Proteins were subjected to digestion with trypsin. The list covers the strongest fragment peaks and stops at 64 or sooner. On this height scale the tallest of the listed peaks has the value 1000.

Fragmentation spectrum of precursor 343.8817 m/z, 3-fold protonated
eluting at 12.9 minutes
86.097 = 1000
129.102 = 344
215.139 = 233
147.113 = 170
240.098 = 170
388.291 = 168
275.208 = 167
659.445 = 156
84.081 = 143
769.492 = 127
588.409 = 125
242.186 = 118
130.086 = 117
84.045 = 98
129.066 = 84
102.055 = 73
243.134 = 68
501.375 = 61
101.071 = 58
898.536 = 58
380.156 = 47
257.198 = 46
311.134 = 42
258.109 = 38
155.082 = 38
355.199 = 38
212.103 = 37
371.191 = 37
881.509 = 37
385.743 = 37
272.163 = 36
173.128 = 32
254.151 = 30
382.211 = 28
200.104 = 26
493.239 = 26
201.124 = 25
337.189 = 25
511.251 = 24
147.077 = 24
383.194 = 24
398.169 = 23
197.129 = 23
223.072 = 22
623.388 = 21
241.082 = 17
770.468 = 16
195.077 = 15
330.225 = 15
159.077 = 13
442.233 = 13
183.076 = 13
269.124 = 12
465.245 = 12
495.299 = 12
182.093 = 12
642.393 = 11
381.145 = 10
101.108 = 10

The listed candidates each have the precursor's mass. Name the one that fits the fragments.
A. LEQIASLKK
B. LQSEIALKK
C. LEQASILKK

Choice C, LEQASILKK. b and y ions with a match: 7 for A, 3 for B and 10 for C.

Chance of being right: 0.99
Annotated peaks:
  84.045 E-H2O immonium
  84.081 K-NH3 immonium
  86.097 L/I immonium
  101.071 Q immonium
  101.108 K immonium
  102.055 E immonium
  129.102 y1-H2O
  130.086 y1-NH3
  147.113 y1
  159.077 internal-AS
  173.128 internal-SI-CO
  200.104 internal-QA
  201.124 internal-SI
  215.139 a2
  240.098 internal-EQ-H2O
  242.186 internal-LK
  243.134 b2
  257.198 y2-H2O
  258.109 internal-EQ
  275.208 y2
  330.225 y6²⁺
  371.191 b3
  385.743 y7-NH3²⁺
  388.291 y3
  442.233 b4
  501.375 y4
  511.251 b5-H2O
  588.409 y5
  659.445 y6
  769.492 y7-H2O
  770.468 y7-NH3
  898.536 y8-H2O